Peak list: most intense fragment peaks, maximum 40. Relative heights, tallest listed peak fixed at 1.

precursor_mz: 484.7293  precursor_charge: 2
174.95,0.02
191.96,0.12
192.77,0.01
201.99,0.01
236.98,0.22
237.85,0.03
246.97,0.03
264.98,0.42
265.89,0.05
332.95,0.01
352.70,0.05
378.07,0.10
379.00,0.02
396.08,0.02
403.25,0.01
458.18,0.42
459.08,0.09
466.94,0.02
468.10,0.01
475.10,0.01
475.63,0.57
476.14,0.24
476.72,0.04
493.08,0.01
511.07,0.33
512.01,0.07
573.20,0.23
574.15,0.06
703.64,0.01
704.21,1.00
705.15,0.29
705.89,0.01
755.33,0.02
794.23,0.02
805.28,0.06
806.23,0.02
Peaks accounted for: 704.21 [y6]; 475.63 [prec-H2O++]; 458.18 [y4]; 264.98 [b2]; 511.07 [b4]; 705.15 [y6 13C]; 573.20 [y5]; 236.98 [a2]; 378.07 [b3-H2O]; 459.08 [y4 13C]; 512.01 [b4 13C]; 805.28 [y7]; 574.15 [y5 13C]; 352.70 [y6++]; 246.97 [b2-H2O]; 806.23 [y7 13C]; 396.08 [b3]; 794.23 [b7]; 379.00 [b3-H2O 13C]; 493.08 [b4-H2O]
Possible peptides:
- YTMDPSVR [99%]
Mods: none | Chemical formula: C41H65N11O14S | Calculated monoisotopic mass: 967.4433 Da | Share of listed intensity explained: 87% | Cleavages seen: 5 of 7 | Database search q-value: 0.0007 | From protein: Apolipoprotein(a) (LPA, P08519) | Precursor neutral mass: 967.444 Da

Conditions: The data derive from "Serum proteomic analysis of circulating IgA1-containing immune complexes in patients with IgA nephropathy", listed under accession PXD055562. Biological source: Homo sapiens. The study asks which serum proteins travel with IgA1 in circulating immune complexes in IgA nephropathy. Serum IgA1 from patients and healthy controls was purified and separated by size exclusion chromatography into three molecular forms: immune complexes, polymeric IgA1 and monomeric IgA1. Each form was proteolytically digested and its proteome profiled by LC-MS. The proteins underwent trypsin digestion. Instrument = LTQ Orbitrap Velos. Fragment masses are of low resolution, good to about 0.5 m/z.